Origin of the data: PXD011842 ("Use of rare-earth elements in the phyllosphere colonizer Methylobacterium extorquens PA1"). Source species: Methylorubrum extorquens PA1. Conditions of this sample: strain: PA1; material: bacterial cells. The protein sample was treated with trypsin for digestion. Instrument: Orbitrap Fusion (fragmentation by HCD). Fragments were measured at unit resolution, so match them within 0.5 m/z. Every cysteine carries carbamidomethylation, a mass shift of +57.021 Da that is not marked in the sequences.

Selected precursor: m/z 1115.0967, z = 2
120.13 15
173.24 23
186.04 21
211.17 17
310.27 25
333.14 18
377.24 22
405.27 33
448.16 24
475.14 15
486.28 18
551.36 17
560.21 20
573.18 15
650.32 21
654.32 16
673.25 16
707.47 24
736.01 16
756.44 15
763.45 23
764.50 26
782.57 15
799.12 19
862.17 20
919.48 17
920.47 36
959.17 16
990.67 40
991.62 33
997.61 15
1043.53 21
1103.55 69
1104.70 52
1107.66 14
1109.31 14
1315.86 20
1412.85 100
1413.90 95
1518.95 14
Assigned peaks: 120.13 is imm(F) | 173.24 is a2 | 333.14 is y3 | 377.24 is a4 | 405.27 is b4 | 448.16 is y4 | 486.28 is b5-H2O | 650.32 is y6 | 763.45 is y7 | 919.48 is y9 | 990.67 is y10 | 991.62 is y10 M+1 | 1103.55 is y11 | 1104.70 is y11 M+1 | 1315.86 is y13 | 1412.85 is y14 | 1413.90 is y14 M+1
Proposed sequence: TVGFVANQPLVLAGVLDSDASR
Confidence in the match: 99%
Modifications: none
Monoisotopic mass: 2228.1801 Da
Mass error: -0.6 ppm
Intensity explained: 59%
Measured neutral mass: 2228.179 Da